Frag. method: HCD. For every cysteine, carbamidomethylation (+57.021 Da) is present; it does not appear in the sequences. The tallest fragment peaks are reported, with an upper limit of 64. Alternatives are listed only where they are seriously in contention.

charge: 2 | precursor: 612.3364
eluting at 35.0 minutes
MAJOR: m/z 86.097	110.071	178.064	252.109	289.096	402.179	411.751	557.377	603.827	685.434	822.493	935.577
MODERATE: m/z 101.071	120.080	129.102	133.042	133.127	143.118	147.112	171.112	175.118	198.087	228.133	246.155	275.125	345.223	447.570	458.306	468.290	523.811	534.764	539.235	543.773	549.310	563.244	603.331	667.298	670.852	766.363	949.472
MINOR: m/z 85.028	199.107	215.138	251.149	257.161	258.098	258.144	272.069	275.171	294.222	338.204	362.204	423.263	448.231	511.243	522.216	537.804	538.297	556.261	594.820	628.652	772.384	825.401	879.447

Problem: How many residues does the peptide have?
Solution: Number of residues: 10.

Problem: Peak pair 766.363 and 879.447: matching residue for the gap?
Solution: The step is 113.084; leucine or isoleucine (L/I) has residue mass 113.084 and matches it.

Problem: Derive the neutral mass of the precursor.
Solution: With 1.00728 as the proton mass, (m/z − 1.00728) × 2 = 1222.658 Da.

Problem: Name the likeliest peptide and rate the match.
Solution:
1. CQLHQVIVAR (prob. 0.99)

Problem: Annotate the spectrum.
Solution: y1 at 175.118, y2 at 246.155, y3 at 345.223, y4 at 458.306, y5 at 557.377, y6 at 685.434, y7 at 822.493, y7++ at 411.751, y8 at 935.577, y8++ at 468.290, b2 at 289.096, b3 at 402.179, b4 at 539.235, b5 at 667.298, b6 at 766.363, b7 at 879.447, y9-NH3++ at 523.811, b2-NH3 at 272.069, b4-NH3 at 522.216, a1 at 133.042, a4 at 511.243, precursor-H2O++ at 603.331, precursor-NH3++ at 603.827, internal-VA-CO at 143.118, internal-VA at 171.112, internal-QV at 228.133, internal-LH at 251.149, immonium L/I at 86.097, immonium Q at 101.071, immonium H at 110.071

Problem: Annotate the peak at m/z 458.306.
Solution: Peak m/z 458.306 -> y4: the last 4 residues (IVAR), charge 1+.